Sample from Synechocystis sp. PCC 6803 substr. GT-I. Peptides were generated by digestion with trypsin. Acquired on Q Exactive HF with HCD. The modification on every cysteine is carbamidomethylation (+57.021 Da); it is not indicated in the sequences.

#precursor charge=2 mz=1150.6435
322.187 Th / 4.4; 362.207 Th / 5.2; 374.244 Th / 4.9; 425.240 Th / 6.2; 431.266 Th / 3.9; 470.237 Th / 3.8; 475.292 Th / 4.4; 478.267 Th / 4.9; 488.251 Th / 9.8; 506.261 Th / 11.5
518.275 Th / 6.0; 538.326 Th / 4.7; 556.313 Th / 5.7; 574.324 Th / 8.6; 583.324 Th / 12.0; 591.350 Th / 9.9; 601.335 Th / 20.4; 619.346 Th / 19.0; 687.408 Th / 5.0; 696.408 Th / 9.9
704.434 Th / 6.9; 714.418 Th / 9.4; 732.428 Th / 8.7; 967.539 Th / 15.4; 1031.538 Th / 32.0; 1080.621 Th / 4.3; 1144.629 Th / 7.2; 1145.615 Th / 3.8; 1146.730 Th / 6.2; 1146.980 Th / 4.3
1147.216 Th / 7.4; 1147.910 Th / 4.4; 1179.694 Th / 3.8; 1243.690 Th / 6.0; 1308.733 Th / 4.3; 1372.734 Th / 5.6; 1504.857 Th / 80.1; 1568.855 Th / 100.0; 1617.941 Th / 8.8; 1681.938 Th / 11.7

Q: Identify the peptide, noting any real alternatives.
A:
* LGSTFLLPVEVIPMALTPVM(ox)R: 90%
* LGSTFLLPVEVIPM(ox)ALTPVMR: 10%
The site of the modification is ambiguous.

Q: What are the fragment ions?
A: 518.275 y4 | 1031.538 y9 | 1144.629 y10 | 1243.690 y11 | 1372.734 y12 | 506.261 b5 | 619.346 b6 | 732.428 b7 | 967.539 y9-CH4SO | 1080.621 y10-CH4SO | 1179.694 y11-CH4SO | 1308.733 y12-CH4SO | 1504.857 y14-CH4SO | 1617.941 y15-CH4SO | 488.251 b5-H2O | 601.335 b6-H2O | 714.418 b7-H2O | 478.267 a5 | 591.350 a6 | 704.434 a7 | 362.207 internal-TFL | 374.244 internal-FLL | 425.240 internal-PVEV | 475.292 internal-TFLL | 538.326 internal-PVEVI